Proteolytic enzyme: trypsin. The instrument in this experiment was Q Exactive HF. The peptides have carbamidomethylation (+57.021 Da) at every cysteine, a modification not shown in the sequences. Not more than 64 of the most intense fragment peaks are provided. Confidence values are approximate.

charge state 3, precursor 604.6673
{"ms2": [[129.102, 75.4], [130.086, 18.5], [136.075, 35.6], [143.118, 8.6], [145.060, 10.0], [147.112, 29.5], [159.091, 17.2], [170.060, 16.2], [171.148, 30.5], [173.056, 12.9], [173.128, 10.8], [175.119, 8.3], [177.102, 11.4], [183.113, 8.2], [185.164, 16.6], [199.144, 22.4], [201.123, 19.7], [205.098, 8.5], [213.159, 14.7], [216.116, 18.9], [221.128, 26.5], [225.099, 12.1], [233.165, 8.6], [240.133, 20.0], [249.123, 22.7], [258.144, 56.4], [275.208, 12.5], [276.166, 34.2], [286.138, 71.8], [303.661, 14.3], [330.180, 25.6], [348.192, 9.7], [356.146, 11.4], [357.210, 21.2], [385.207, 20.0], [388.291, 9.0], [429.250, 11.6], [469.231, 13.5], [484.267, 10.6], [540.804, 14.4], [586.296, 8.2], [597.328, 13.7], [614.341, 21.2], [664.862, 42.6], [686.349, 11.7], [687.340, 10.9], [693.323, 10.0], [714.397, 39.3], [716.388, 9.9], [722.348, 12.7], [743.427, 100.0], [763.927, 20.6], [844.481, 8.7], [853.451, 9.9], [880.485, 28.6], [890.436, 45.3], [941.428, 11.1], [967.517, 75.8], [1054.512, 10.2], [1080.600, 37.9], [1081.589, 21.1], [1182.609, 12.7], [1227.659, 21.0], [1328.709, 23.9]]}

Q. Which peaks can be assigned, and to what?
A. 147.112 y1 +K, 275.208 y2 +K, 388.291 y3 +L, 743.427 y6 +PEE, 880.485 y7 +H, 967.517 y8 +S, 484.267 y8²⁺, 1080.600 y9 +I, 540.804 y9²⁺, 1227.659 y10 +F, 614.341 y10²⁺, 1328.709 y11 +T, 664.862 y11²⁺, 714.397 y12²⁺ +V, 763.927 y13²⁺ +V, 173.056 b2 +N(+0.98)G, 286.138 b3 +I, 385.207 b4 +V, 129.102 y1-H2O, 130.086 y1-NH3, 145.060 a2, 258.144 a3, 357.210 a4, 171.148 int VV-CO, 173.128 int VT-CO, 183.113 int VT-H2O, 185.164 int IV-CO, 199.144 int VV, 201.123 int VT, 213.159 int IV, 221.128 int TF-CO, 225.099 int SH, 249.123 int TF, 330.180 int VTF-H2O, 348.192 int VTF, 356.146 int PEE, 469.231 int PEEL

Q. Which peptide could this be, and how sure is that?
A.
  N(+0.98)GIVVTFISHPEELKK [95%]

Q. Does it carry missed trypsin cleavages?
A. 1, on the C-terminal side of K15.

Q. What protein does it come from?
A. DEAD/DEAH box helicase (IGS65_001650, A0AAX1K342), residues 325 to 340.